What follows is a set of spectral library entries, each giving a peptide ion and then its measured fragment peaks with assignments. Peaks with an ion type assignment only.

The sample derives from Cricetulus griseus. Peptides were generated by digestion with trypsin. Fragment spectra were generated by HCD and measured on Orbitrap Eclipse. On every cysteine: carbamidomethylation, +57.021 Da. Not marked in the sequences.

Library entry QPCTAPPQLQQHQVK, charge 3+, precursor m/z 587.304
147.113	11	y1
209.092	13	b2-NH3
226.119	8	b2
323.172	8	internal-PPQ
369.124	13	b3-NH3
511.299	8	y4
540.225	29	b5-H2O
553.310	14	y9²⁺
581.299	36	prec-H2O³⁺
593.325	9	y10-NH3²⁺
601.837	100	y10²⁺
637.355	13	y11²⁺
639.358	7	y5
767.417	11	y6
862.388	13	b8-H2O
880.501	17	y7
1105.612	14	y9
Conf.: very strong